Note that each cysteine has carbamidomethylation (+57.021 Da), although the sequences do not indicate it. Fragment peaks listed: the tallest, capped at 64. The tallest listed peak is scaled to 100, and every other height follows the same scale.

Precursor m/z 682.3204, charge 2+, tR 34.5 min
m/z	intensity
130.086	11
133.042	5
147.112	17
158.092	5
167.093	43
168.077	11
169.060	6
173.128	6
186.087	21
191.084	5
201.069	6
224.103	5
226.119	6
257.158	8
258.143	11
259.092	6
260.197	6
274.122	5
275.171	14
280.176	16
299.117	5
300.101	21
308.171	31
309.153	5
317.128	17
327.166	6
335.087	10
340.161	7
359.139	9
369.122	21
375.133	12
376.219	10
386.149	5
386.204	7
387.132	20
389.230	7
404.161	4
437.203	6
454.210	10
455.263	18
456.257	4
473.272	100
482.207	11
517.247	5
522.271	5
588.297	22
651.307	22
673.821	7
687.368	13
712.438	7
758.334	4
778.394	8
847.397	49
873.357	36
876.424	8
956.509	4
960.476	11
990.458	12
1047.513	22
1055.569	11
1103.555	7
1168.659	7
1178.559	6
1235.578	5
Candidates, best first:
1. QGMSLCVDPTQK: near certain, 99%
Modifications: only the fixed ones
Theoretical neutral mass: 1362.6272 Da
Precursor mass error: -0.7 ppm
Intensity explained: 62%
Bonds covered: 11 of 11
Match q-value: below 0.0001
Protein match: C-C motif chemokine 8 (Ccl8, Q9Z121)
Location: 68-79
Order not shown by the fragments: none
Fragment matches: y1-NH3 at 130.09, immonium C(cam) at 133.04, y1 at 147.11, a2 at 158.09, b2-H2O at 168.08, b2-NH3 at 169.06, b2 at 186.09, y2-H2O at 257.16, y2-NH3 at 258.14, int LC at 274.12, y2 at 275.17, b3-H2O at 299.12, b3-NH3 at 300.10, int PTQ-H2O at 309.15, b3 at 317.13, int PTQ at 327.17, int CVD at 375.13, y3 at 376.22, b4-H2O at 386.15, b4-NH3 at 387.13, b4 at 404.16, y4-H2O at 455.26, y4 at 473.27, b5 at 517.25, y5 at 588.30, y6 at 687.37, b7-H2O at 758.33, y7 at 847.40, b8-H2O at 873.36, y8 at 960.48, y9 at 1047.51, y10 at 1178.56, y11 at 1235.58

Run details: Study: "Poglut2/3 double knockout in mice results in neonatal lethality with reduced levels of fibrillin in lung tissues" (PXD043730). Sample species: Mus musculus. Digest: trypsin. The instrument was Q Exactive, and the fragmentation method was HCD.